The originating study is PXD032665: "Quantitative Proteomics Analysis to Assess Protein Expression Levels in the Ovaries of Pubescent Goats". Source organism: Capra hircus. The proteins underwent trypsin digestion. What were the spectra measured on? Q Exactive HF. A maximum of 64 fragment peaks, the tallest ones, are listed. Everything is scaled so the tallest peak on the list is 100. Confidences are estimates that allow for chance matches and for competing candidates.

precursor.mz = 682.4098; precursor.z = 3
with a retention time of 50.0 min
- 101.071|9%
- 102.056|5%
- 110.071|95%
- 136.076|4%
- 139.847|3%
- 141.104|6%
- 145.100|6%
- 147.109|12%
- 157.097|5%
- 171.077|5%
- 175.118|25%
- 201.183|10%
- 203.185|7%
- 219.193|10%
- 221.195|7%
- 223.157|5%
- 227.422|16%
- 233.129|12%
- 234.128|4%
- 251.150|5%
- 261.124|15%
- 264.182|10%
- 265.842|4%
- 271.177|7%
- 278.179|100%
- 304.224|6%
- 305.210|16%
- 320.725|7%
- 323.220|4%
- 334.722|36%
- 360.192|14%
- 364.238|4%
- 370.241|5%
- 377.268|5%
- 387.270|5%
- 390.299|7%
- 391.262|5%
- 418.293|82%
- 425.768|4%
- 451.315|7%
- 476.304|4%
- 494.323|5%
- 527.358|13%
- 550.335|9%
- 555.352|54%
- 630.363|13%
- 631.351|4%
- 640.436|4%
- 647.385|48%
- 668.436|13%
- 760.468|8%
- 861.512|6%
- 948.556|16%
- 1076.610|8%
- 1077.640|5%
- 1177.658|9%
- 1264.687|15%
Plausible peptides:
- [+304.2054]-IHLISTQSTIPYVLR	90%
Chemical formula: C87[13C]7H157N24[15N]O25; Calculated monoisotopic mass: 2044.1988 Da; Error: +4.3 ppm; Intensity explained: 81%; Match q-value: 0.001
Marked peaks: 101.071 -> imm(Q); 110.071 -> imm(H); 136.076 -> imm(Y); 175.118 -> y(1); 233.129 -> PY-CO internal; 251.150 -> HL internal; 261.124 -> PY internal; 271.177 -> y(2)-NH3; 278.179 -> b(2)++; 305.210 -> tag ion; 334.722 -> b(3)++; 360.192 -> PYV internal; 370.241 -> y(3)-NH3; 387.270 -> y(3); 390.299 -> a(1); 391.262 -> b(4)++; 418.293 -> b(1); 425.768 -> b(5)-H2O++; 476.304 -> b(6)-H2O++; 527.358 -> a(2); 550.335 -> y(4); 555.352 -> b(2); 630.363 -> y(5)-NH3; 640.436 -> a(3); 647.385 -> y(5); 668.436 -> b(3); 760.468 -> y(6); 861.512 -> y(7); 948.556 -> y(8); 1076.610 -> y(9); 1177.658 -> y(10); 1264.687 -> y(11)